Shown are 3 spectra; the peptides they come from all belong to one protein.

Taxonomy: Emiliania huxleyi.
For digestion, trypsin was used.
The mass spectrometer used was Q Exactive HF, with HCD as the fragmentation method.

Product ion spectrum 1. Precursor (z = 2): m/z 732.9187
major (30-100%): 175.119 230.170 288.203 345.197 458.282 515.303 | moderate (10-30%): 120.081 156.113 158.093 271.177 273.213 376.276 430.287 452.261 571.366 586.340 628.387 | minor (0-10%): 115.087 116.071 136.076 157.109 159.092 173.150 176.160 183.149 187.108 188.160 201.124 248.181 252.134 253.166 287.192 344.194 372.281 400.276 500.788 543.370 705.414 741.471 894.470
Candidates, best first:
1. (tmt)-DLIGISSFDLR: 99%
Peak identities: 175.119 = y1 +R, 288.203 = y2 +L, 894.470 = y8, 345.197 = b1 +(tmt)-D, 458.282 = b2 +L, 571.366 = b3 +I, 628.387 = b4 +G, 741.471 = b5 +I, 157.109 = y1-H2O, 158.093 = y1-NH3, 271.177 = y2-NH3, 430.287 = a2, 543.370 = a3, 201.124 = int IS, 120.081 = F immonium, 230.170 = tag ion

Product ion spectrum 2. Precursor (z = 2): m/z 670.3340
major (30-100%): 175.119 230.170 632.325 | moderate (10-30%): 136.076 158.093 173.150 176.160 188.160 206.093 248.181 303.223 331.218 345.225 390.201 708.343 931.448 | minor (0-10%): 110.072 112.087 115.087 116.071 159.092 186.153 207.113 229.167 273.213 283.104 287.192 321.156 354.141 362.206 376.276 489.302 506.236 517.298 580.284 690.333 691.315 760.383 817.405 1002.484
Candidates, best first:
1. (tmt)-TWDQGNAYR: 99%
Peak identities: 175.119 = y1 +R, 580.284 = y5, 708.343 = y6 +Q, 331.218 = b1 +(tmt)-T, 517.298 = b2 +W, 632.325 = b3 +D, 760.383 = b4 +Q, 817.405 = b5 +G, 931.448 = b6 +N, 1002.484 = b7 +A, 158.093 = y1-NH3, 321.156 = y2-NH3, 506.236 = y4-NH3, 691.315 = y6-NH3, 303.223 = a1, 489.302 = a2, 112.087 = R-NH3 immonium, 136.076 = Y immonium, 159.092 = W immonium, 230.170 = tag ion

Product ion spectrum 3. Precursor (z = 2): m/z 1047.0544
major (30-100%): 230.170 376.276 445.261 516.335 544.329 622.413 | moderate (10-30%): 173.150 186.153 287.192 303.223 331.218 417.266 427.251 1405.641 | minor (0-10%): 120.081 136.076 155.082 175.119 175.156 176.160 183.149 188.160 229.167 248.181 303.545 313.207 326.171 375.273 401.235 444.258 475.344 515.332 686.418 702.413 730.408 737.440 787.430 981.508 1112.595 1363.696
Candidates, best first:
1. (tmt)-TNVWGPIDEDDFVK(tmt): 99%
Peak identities: 376.276 = y1 +K(tmt), 475.344 = y2 +V, 622.413 = y3 +F, 737.440 = y4 +D, 981.508 = y6 +ED, 1363.696 = y10, 331.218 = b1 +(tmt)-T, 445.261 = b2 +N, 544.329 = b3 +V, 730.408 = b4 +W, 787.430 = b5 +G, 1112.595 = b8 +PID, 427.251 = b2-H2O, 303.223 = a1, 417.266 = a2, 516.335 = a3, 702.413 = a4, 155.082 = int GP, 326.171 = int PID, 120.081 = F immonium, 230.170 = tag ion

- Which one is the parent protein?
  CobW C-terminal domain-containing protein (EMIHUDRAFT_419514, R1FCB9).

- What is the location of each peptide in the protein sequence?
  DLIGISSFDLR (202-212), TWDQGNAYR (364-372), TNVWGPIDEDDFVK (381-394).

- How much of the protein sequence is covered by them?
  9% of the protein: 34 of 396 residues.